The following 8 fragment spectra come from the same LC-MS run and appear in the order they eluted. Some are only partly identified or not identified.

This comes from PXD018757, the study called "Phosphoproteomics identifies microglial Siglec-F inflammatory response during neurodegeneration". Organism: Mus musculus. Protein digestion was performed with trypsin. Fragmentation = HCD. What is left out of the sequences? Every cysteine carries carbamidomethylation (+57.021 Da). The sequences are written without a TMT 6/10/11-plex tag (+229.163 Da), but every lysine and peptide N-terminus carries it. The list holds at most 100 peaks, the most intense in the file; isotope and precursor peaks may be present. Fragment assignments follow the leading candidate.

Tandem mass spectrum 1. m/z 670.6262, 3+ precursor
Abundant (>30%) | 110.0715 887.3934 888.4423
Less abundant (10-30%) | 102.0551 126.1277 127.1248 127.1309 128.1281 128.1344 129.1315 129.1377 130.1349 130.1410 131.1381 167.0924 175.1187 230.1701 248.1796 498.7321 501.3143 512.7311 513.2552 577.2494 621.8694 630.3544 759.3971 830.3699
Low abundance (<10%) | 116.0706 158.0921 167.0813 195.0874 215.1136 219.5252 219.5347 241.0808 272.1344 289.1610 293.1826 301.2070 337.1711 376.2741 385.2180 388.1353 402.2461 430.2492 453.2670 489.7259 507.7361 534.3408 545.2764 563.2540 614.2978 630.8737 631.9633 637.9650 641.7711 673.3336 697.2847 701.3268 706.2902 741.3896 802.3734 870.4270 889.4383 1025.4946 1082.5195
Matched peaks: y1+ at 175.1187, y3+ at 289.1610, y4+ at 402.2461, y5+ at 501.3143, y6+ at 630.3544, y7+ at 759.3971, y8+ at 888.4423, y9+ at 1025.4946, y9++ at 513.2552, y10+ at 1082.5195, b1+ at 301.2070, b2+ at 430.2492, b3+ at 545.2764, y1-NH3+ at 158.0921, y2-NH3+ at 215.1136, y3-NH3+ at 272.1344, y4-NH3+ at 385.2180, y7-H2O+ at 741.3896, y8-H2O+ at 870.4270, b4-H3PO4+ at 614.2978, b5-H3PO4+ at 701.3268, b6-H3PO4+ at 830.3699, b7-H3PO4+ at 887.3934, b8-H3PO4++ at 512.7311, b9-H3PO4++ at 577.2494, b10-H3PO4++ at 641.7711, b11-H3PO4++ at 706.2902, parent-H3PO4+++ at 637.9650, internal-GH-CO at 167.0924, internal-GH at 195.0874, internal-EEE at 388.1353, imm(E) at 102.0551, imm(H) at 110.0715, tag ion at 230.1701, reporter at 126.1277, reporter at 127.1248, reporter at 127.1309, reporter at 128.1281, reporter at 128.1344, reporter at 129.1315, reporter at 129.1377, reporter at 130.1349, reporter at 130.1410, reporter at 131.1381, y8+ isotope at 889.4383
Best hit: AEDS[Phospho]SEGHEEEVLGGR
Confidence in the match: moderate, 70%
Close rivals: AEDSS[Phospho]EGHEEEVLGGR (very low, 25%)
The fragments leave the site open.

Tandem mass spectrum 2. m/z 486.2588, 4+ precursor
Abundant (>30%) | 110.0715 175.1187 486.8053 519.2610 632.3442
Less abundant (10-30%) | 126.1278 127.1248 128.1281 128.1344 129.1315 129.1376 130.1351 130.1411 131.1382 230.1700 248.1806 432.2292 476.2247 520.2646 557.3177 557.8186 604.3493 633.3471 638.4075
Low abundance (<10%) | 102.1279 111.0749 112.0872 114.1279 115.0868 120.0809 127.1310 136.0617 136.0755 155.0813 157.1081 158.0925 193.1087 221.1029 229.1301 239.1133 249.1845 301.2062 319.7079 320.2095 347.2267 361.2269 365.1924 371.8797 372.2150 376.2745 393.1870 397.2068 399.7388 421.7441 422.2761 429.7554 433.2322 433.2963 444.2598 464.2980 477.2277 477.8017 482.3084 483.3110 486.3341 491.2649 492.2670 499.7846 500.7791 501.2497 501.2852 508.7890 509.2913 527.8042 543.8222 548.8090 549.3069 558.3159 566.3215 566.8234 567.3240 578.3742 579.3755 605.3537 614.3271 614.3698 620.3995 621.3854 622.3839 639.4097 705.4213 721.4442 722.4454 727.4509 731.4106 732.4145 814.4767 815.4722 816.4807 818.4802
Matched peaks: y1+ at 175.1187, y5+ at 638.4075, y5++ at 319.7079, b2+ at 432.2292, b3+ at 519.2610, b4+ at 632.3442, b5+ at 731.4106, y1-H2O+ at 157.1081, y1-NH3+ at 158.0925, y5-NH3+ at 621.3854, y6-H3PO4+ at 721.4442, y6-H3PO4++ at 361.2269, y7-H3PO4++ at 429.7554, y9-H3PO4++ at 508.7890, y10-H3PO4++ at 557.3177, b3-H2O+ at 501.2497, a3+ at 491.2649, a4+ at 604.3493, internal-PG at 155.0813, internal-TH-H2O at 221.1029, internal-TH at 239.1133, internal-PGTH at 393.1870, internal-PPIR at 464.2980, imm(H) at 110.0715, imm(R-NH3) at 112.0872, tag ion at 230.1700, reporter at 126.1278, reporter at 127.1248, reporter at 127.1310, reporter at 128.1281, reporter at 128.1344, reporter at 129.1315, reporter at 129.1376, reporter at 130.1351, reporter at 130.1411, reporter at 131.1382, imm(H) isotope at 111.0749, y5++ isotope at 320.2095, b2+ isotope at 433.2322, a3+ isotope at 492.2670, b3+ isotope at 520.2646, a4+ isotope at 605.3537, y5-NH3+ isotope at 622.3839, b4+ isotope at 633.3471, y5+ isotope at 639.4097, y6-H3PO4+ isotope at 722.4454, b5+ isotope at 732.4145
Best hit: SDSLVPGTHT[Phospho]PPIRR
Confidence in the match: very high, 99%
Theoretical neutral mass: 1941.0036 Da; Mass error: +1.3 ppm

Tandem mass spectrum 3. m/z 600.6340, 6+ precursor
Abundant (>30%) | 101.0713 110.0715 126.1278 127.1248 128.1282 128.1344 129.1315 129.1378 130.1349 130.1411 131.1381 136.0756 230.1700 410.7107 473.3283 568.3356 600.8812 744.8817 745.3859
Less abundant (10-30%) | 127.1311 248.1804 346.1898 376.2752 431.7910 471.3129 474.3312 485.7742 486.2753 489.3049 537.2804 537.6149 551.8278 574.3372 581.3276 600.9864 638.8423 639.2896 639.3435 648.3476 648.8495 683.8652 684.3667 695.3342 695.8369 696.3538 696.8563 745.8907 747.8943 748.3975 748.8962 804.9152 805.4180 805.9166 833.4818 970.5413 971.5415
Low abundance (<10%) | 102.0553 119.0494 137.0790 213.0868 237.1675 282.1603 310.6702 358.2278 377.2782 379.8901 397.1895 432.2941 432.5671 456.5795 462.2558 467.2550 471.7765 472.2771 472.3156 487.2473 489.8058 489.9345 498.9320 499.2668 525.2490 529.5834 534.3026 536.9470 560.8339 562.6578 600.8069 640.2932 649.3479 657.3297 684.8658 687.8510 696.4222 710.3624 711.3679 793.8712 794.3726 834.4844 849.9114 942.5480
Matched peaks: y1+ at 376.2752, y3++ at 431.7910, y4++ at 489.3049, y9++ at 793.8712, y9+++ at 529.5834, b2+ at 358.2278, b3+ at 471.3129, b5+ at 696.4222, b6+ at 833.4818, b7+ at 970.5413, b7++ at 485.7742, b8++ at 534.3026, b10++ at 648.3476, b10+++ at 432.5671, b11++ at 683.8652, b12++ at 747.8943, b12+++ at 498.9320, b13++ at 804.9152, b13+++ at 536.9470, y6-H3PO4++ at 581.3276, y7-H3PO4++ at 638.8423, y8-H3PO4++ at 696.3538, y9-H3PO4++ at 744.8817, a7+ at 942.5480, internal-PD at 213.0868, internal-PPMA at 397.1895, internal-PPMAQ at 525.2490, internal-PPMAQN at 639.2896, imm(Q) at 101.0713, imm(E) at 102.0553, imm(H) at 110.0715, imm(Y) at 136.0756, tag ion at 230.1700, reporter at 126.1278, reporter at 127.1248, reporter at 127.1311, reporter at 128.1282, reporter at 128.1344, reporter at 129.1315, reporter at 129.1378, reporter at 130.1349, reporter at 130.1411, reporter at 131.1381, imm(Y) isotope at 137.0790, y1+ isotope at 377.2782, y3++ isotope at 432.2941, b3+ isotope at 472.3156, b7++ isotope at 486.2753, y4++ isotope at 489.8058, b12+++ isotope at 499.2668, b13+++ isotope at 537.2804, b13+++ 2nd isotope at 537.6149, y7-H3PO4++ isotope at 639.3435, internal-PPMAQN isotope at 640.2932, b10++ isotope at 648.8495, b10++ 2nd isotope at 649.3479, b11++ isotope at 684.3667, b11++ 2nd isotope at 684.8658, y8-H3PO4++ isotope at 696.8563, y9-H3PO4++ isotope at 745.3859, y9-H3PO4++ 2nd isotope at 745.8907, b12++ isotope at 748.3975, b12++ 2nd isotope at 748.8962, y9++ isotope at 794.3726, b13++ isotope at 805.4180, b13++ 2nd isotope at 805.9166, b6+ isotope at 834.4844, b7+ isotope at 971.5415
Best hit: AGIPQHHPPMAQNLQYPDDS[Phospho]DDEKK
Confidence in the match: very high, 99%
Theoretical neutral mass: 3597.7532 Da; Mass error: +2.0 ppm

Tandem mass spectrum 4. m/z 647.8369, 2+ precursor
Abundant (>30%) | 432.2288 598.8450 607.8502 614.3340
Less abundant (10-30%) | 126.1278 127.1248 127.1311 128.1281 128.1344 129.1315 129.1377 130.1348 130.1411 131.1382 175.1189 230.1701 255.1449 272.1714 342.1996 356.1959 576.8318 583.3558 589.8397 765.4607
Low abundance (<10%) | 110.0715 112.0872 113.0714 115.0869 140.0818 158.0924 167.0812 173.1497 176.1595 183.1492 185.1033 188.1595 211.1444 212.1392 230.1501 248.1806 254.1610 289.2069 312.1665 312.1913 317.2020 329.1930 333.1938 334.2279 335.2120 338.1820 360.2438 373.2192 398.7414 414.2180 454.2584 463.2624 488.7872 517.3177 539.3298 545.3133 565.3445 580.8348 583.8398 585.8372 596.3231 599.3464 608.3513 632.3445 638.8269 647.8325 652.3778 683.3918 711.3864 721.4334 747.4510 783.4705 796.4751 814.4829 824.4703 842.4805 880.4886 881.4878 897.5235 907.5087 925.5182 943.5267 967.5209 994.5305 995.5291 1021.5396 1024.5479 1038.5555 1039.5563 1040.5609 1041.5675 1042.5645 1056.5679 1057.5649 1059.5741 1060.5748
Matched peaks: y1+ at 175.1189, y2+ at 272.1714, y3+ at 373.2192, y5+ at 583.3558, b1+ at 317.2020, b2+ at 432.2288, b3+ at 545.3133, y1-NH3+ at 158.0924, y2-H2O+ at 254.1610, y2-NH3+ at 255.1449, y3-NH3+ at 356.1959, y5-H2O+ at 565.3445, y6-H3PO4+ at 652.3778, y7-H3PO4+ at 765.4607, y8-H3PO4+ at 880.4886, b2-H2O+ at 414.2180, b4-H3PO4+ at 614.3340, b5-H3PO4+ at 711.3864, b6-H3PO4+ at 824.4703, b7-H3PO4+ at 925.5182, a1+ at 289.2069, a3+ at 517.3177, parent-H3PO4++ at 598.8450, parent-H2O++ at 638.8269, parent++ at 647.8325, internal-PL-CO at 183.1492, internal-PL at 211.1444, internal-PLT at 312.1913, imm(R-NH3) at 112.0872, tag ion at 230.1701, reporter at 126.1278, reporter at 127.1248, reporter at 127.1311, reporter at 128.1281, reporter at 128.1344, reporter at 129.1315, reporter at 129.1377, reporter at 130.1348, reporter at 130.1411, reporter at 131.1382, parent-H3PO4++ isotope at 599.3464, y8-H3PO4+ isotope at 881.4878
Best hit: SDIS[Phospho]PLTPR
Confidence in the match: very high, 99%
Theoretical neutral mass: 1293.6533 Da; Mass error: +4.6 ppm

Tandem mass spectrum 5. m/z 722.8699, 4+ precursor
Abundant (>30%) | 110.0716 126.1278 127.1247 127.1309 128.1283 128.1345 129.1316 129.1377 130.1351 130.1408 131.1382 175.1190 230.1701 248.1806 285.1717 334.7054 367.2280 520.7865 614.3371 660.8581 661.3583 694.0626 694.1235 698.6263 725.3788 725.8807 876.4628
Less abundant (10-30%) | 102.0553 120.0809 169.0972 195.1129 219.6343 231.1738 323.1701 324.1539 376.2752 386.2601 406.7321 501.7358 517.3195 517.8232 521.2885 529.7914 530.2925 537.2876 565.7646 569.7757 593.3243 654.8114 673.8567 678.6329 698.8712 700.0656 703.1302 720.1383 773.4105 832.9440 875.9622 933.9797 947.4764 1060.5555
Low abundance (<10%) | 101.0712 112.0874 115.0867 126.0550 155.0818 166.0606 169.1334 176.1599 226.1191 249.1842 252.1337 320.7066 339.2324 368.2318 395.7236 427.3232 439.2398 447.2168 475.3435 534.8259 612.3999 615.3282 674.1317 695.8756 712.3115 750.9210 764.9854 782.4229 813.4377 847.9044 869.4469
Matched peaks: y1+ at 175.1190, y4+ at 537.2876, y6++ at 395.7236, y7++ at 439.2398, y12++ at 660.8581, y13++ at 725.3788, y16++ at 875.9622, b8++ at 569.7757, y6-NH3+ at 773.4105, y8-NH3+ at 947.4764, y9-NH3+ at 1060.5555, b3-H3PO4++ at 285.1717, b4-H3PO4++ at 334.7054, b6-H3PO4++ at 406.7321, b8-H3PO4++ at 520.7865, b10-H2O++ at 654.8114, b14-H2O++ at 847.9044, imm(Q) at 101.0712, imm(E) at 102.0553, imm(H) at 110.0716, imm(R-NH3) at 112.0874, tag ion at 230.1701, reporter at 126.1278, reporter at 127.1247, reporter at 127.1309, reporter at 128.1283, reporter at 128.1345, reporter at 129.1316, reporter at 129.1377, reporter at 130.1351, reporter at 130.1408, reporter at 131.1382, tag ion isotope at 231.1738, b8-H3PO4++ isotope at 521.2885, y12++ isotope at 661.3583, y13++ isotope at 725.8807
Best hit: RNS[Phospho]VGSLDSTIEGSVISSPRPHQR
Confidence in the match: high, 85%
Theoretical neutral mass: 2887.4504 Da; Mass error: +0.0 ppm

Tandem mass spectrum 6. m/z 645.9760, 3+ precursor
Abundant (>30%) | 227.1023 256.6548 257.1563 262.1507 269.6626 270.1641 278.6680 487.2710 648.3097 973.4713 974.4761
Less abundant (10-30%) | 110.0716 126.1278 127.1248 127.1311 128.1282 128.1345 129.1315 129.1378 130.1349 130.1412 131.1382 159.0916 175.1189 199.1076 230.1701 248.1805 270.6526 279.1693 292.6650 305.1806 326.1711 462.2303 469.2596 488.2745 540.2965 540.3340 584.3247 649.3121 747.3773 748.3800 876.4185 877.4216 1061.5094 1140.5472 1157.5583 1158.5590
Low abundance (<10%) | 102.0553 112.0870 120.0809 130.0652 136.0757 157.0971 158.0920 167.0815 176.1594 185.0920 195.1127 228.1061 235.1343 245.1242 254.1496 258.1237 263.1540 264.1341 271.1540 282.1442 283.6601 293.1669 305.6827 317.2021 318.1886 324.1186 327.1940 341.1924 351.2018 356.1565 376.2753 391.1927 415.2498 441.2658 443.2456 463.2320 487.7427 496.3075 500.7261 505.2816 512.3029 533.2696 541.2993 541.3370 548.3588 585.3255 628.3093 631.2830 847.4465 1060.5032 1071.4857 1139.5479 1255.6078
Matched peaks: y1+ at 175.1189, y2+ at 262.1507, y3+ at 391.1927, y4+ at 462.2303, y5+ at 648.3097, y6+ at 747.3773, y8+ at 973.4713, y10+ at 1157.5583, b1+ at 317.2021, y1-NH3+ at 158.0920, y2-NH3+ at 245.1242, y5-NH3+ at 631.2830, y10-H2O+ at 1139.5479, b3-H3PO4+ at 487.2710, b4-H3PO4+ at 584.3247, internal-PPS-H2O at 264.1341, internal-PPS at 282.1442, internal-PEV at 326.1711, imm(E) at 102.0553, imm(R-NH3) at 112.0870, imm(W) at 159.0916, tag ion at 230.1701, reporter at 126.1278, reporter at 127.1248, reporter at 127.1311, reporter at 128.1282, reporter at 128.1345, reporter at 129.1315, reporter at 129.1378, reporter at 130.1349, reporter at 130.1412, reporter at 131.1382, y2+ isotope at 263.1540, y4+ isotope at 463.2320, b3-H3PO4+ isotope at 488.2745, b4-H3PO4+ isotope at 585.3255, y5+ isotope at 649.3121, y6+ isotope at 748.3800
Best hit: STS[Phospho]PPPSPEVWAESR
Confidence in the match: very high, 98%
Theoretical neutral mass: 1934.8978 Da; Mass error: +4.3 ppm

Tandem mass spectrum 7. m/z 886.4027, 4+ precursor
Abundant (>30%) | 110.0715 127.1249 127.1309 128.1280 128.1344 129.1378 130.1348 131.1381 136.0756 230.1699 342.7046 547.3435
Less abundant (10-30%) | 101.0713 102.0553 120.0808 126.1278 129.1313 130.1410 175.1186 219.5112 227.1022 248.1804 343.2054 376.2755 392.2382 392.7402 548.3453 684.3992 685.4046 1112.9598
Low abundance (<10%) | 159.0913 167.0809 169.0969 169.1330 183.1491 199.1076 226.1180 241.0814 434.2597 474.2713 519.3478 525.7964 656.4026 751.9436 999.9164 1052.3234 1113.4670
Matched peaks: y1+ at 175.1186, y6++ at 525.7964, b2+ at 434.2597, b3+ at 547.3435, b4+ at 684.3992, b4++ at 342.7046, b5++ at 392.2382, y14-NH3++ at 999.9164, y16-NH3++ at 1112.9598, a3+ at 519.3478, a4+ at 656.4026, internal-PE-CO at 199.1076, internal-PE at 227.1022, imm(Q) at 101.0713, imm(E) at 102.0553, imm(H) at 110.0715, imm(F) at 120.0808, imm(Y) at 136.0756, tag ion at 230.1699, reporter at 126.1278, reporter at 127.1249, reporter at 127.1309, reporter at 128.1280, reporter at 128.1344, reporter at 129.1313, reporter at 129.1378, reporter at 130.1348, reporter at 130.1410, reporter at 131.1381, b4++ isotope at 343.2054, b5++ isotope at 392.7402, b3+ isotope at 548.3453, b4+ isotope at 685.4046, y16-NH3++ isotope at 1113.4670
Best hit: FGIHVY[Phospho]QFPECDSDEDEDFKQQDR
Confidence in the match: low, 60%
Close rivals: FGIHVYQFPECDS[Phospho]DEDEDFKQQDR (very low, 25%)
The fragments leave the site open.

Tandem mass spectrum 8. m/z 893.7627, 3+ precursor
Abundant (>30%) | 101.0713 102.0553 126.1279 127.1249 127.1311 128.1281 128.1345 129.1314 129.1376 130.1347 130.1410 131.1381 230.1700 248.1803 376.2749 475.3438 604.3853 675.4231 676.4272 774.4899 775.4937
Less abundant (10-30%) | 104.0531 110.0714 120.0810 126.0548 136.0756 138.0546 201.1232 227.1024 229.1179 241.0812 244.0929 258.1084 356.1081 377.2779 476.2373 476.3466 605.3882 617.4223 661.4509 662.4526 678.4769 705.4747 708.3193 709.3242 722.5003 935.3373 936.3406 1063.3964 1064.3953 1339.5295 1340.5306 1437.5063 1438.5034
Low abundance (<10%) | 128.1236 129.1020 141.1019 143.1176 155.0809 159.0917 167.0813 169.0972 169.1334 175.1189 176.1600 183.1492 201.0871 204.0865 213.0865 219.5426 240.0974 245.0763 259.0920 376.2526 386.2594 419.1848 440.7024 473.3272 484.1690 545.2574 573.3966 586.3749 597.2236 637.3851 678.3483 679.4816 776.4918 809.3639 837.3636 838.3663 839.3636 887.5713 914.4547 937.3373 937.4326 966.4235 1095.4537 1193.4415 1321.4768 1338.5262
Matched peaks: y1+ at 376.2749, y2+ at 475.3438, y3+ at 604.3853, y4+ at 675.4231, y5+ at 774.4899, y6+ at 887.5713, b2+ at 476.2373, b5+ at 935.3373, b6+ at 1063.3964, b8+ at 1321.4768, y3-H2O+ at 586.3749, b3-H3PO4+ at 545.2574, b4-H3PO4+ at 708.3193, b5-H3PO4+ at 837.3636, b9-H3PO4+ at 1338.5262, imm(Q) at 101.0713, imm(E) at 102.0553, imm(M) at 104.0531, imm(Y) at 136.0756, tag ion at 230.1700, reporter at 126.1279, reporter at 127.1249, reporter at 127.1311, reporter at 128.1236, reporter at 128.1281, reporter at 128.1345, reporter at 129.1314, reporter at 129.1376, reporter at 130.1347, reporter at 130.1410, reporter at 131.1381, y1+ isotope at 377.2779, y2+ isotope at 476.3466, y3+ isotope at 605.3882, y4+ isotope at 676.4272, b4-H3PO4+ isotope at 709.3242, y5+ isotope at 775.4937, y5+ 2nd isotope at 776.4918, b5+ isotope at 936.3406, b5+ 2nd isotope at 937.3373, b6+ isotope at 1064.3953
Best hit: MDS[Phospho]YEQEEDIDQIVAEVK
Confidence in the match: high, 90%
Theoretical neutral mass: 2678.2440 Da; Mass error: +8.3 ppm